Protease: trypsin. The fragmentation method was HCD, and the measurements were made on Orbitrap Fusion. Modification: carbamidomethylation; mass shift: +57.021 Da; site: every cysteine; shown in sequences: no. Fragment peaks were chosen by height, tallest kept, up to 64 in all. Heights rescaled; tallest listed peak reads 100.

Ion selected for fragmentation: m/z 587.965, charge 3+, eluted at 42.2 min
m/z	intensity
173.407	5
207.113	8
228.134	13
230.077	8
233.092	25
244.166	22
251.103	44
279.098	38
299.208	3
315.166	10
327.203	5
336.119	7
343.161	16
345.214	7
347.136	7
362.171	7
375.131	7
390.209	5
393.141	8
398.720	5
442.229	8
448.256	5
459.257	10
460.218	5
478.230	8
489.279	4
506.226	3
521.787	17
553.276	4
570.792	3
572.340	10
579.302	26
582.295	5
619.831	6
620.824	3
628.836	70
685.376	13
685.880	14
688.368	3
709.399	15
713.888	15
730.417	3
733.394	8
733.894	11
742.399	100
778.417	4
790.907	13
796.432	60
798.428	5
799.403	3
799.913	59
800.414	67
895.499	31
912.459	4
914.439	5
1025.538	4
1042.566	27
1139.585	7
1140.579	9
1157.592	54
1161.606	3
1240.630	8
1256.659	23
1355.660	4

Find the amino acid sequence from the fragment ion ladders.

The precursor at m/z 587.965 with charge 3+ has a neutral mass of 1760.873 Da.

y series, C-terminal end first, starting from the mass of water plus a proton (19.018):
y2 244.166: +225.148 = a gap consistent with K + P
y3 345.214: +101.048 = T
y4 459.257: +114.043 = N
y5 572.340: +113.083 = L/I
y6 709.399: +137.059 = H
y7 796.432: +87.033 = S
y8 895.499: +99.067 = V
y9 1042.566: +147.067 = F
y10 1157.592: +115.026 = D
y11 1256.659: +99.067 = V
Delta mass, final y ion to intact peptide (MH+): 505.22 = an unresolved gap

b series, read from the N-terminus, starting from a proton (1.007):
b2 279.098: +278.091 = a gap consistent with D + Y, or F + M, or M + M(+15.99)
b3 336.119: +57.021 = G
b4 393.141: +57.022 = G
b5 506.226: +113.085 = L/I

Combined: {278.091}GGLVDFVSHLNT{225.148}. These steps give only the mass of each gap. Each L may be isoleucine.

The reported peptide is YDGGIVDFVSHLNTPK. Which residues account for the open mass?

278.091 Da is YD, whose residues add up to 278.090.
225.148 Da is PK, whose residues add up to 225.148.
Calculated mass 1760.873 Da; observed 1760.873 Da.

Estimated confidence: 99%
Peak assignments: 228.134 internal LN, 230.077 internal DGG, 244.166 y2, 251.103 a2, 279.098 b2, 327.203 y3-H2O, 336.119 b3, 343.161 internal DGGI, 345.214 y3, 362.171 internal VDF, 375.131 b4-H2O, 390.209 y7-NH3²⁺, 393.141 b4, 398.720 y7²⁺, 442.229 y4-NH3, 448.256 y8²⁺, 459.257 y4, 478.230 a5, 506.226 b5, 521.787 y9²⁺, 570.792 y10-NH3²⁺, 572.340 y5, 579.302 y10²⁺, 582.295 prec-NH3³⁺, 619.831 y11-H2O²⁺, 628.836 y11²⁺, 685.376 y12²⁺, 685.880 y12²⁺ iso1, 709.399 y6, 713.888 y13²⁺, 733.394 y14-H2O²⁺, 733.894 y14-H2O²⁺ iso1, 742.399 y14²⁺, 778.417 y7-H2O, 790.907 y15-H2O²⁺, 796.432 y7, 799.913 y15²⁺, 800.414 y15²⁺ iso1, 895.499 y8, 1025.538 y9-NH3, 1042.566 y9, 1139.585 y10-H2O, 1140.579 y10-NH3, 1157.592 y10, 1256.659 y11